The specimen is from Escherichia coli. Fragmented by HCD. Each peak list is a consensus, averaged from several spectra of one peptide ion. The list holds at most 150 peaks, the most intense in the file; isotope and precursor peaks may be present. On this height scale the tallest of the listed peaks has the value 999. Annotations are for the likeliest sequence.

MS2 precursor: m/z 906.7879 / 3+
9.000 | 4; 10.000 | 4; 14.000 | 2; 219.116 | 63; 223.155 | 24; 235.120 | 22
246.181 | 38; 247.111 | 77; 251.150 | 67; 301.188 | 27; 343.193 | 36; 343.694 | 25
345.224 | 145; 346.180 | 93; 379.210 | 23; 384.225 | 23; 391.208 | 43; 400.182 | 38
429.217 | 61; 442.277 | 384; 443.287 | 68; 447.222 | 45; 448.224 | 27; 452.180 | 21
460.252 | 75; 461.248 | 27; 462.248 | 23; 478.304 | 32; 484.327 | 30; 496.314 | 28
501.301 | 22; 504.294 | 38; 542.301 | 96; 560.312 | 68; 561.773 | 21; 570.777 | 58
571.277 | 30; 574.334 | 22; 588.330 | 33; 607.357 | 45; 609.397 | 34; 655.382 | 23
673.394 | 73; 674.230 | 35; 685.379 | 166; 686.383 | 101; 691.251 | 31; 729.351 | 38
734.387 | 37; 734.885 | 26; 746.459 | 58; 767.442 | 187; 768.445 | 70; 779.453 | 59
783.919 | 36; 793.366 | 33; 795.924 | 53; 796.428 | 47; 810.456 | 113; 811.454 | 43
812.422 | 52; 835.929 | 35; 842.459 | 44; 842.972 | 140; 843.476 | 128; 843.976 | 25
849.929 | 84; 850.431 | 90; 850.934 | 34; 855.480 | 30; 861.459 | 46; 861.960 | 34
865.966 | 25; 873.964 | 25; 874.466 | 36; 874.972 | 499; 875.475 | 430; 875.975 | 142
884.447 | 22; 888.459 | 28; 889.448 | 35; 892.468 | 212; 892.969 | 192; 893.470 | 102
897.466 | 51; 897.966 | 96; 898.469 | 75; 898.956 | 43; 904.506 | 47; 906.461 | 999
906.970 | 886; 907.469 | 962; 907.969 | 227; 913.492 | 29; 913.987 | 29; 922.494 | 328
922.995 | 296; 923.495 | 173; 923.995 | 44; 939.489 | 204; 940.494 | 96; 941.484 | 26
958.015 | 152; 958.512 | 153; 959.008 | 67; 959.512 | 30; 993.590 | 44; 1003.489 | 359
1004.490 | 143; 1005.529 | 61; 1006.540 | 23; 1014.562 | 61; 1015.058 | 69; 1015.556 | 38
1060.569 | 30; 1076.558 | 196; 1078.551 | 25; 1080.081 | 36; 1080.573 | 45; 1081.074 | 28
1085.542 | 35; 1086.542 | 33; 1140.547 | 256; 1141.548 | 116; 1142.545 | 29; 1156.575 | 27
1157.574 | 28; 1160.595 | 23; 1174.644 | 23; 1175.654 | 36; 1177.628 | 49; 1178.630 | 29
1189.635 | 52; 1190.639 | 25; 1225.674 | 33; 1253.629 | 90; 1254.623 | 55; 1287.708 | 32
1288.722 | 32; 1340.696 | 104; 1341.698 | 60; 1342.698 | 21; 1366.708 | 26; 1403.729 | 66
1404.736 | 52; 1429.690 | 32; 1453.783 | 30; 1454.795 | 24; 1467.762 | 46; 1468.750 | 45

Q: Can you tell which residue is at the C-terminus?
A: Arginine, R.

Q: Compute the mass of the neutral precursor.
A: That works out to 2717.342 Da: (m/z − 1.00728) × 3.

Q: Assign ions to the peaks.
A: {"345.224": "y3 +VAR", "442.277": "y4 +P", "767.442": "y7 +PID", "384.225": "y7^2", "904.506": "y8 +H", "1177.628": "y11 +TAT", "1340.696": "y12 +Y", "1453.783": "y13 +I", "795.924": "y14^2 +H", "873.964": "y16^2 +GV", "922.494": "y17^2 +P", "958.015": "y18^2 +A", "1014.562": "y19^2 +L", "1080.081": "y20^2 +M", "400.182": "b4", "691.251": "b6 +C[Carbamidomethyl]M", "1160.595": "y11-NH3", "913.492": "y17-H2O^2", "674.230": "b6-NH3", "391.208": "internal PGVH", "504.294": "internal PGVHI", "443.287": "y4+i", "768.445": "y7+i", "796.428": "y14^2+i", "874.466": "y16^2+i", "913.987": "y17-H2O^2+i", "922.995": "y17^2+i", "923.495": "y17^2+2i", "923.995": "y17^2+3i", "958.512": "y18^2+i", "959.008": "y18^2+2i", "959.512": "y18^2+3i", "1015.058": "y19^2+i", "1015.556": "y19^2+2i", "1080.573": "y20^2+i", "1081.074": "y20^2+2i", "1178.630": "y11+i", "1341.698": "y12+i", "1342.698": "y12+2i", "1454.795": "y13+i"}

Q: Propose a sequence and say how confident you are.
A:
1) IGDNC[Carbamidomethyl]MLAPGVHIYTATHPIDPVAR: confident

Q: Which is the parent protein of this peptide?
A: Maltose O-acetyltransferase (maa, P77791), residues 96 to 120.

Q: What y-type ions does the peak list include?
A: y3, y4, y7, y8, y11, y12, y13, y14, y16, y17, y18, y19 and y20.

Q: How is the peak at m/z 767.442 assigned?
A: The peak at m/z 767.442 is the ion y7, which here means the last 7 residues (PIDPVAR), charge 1+.

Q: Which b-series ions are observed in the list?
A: b4 and b6.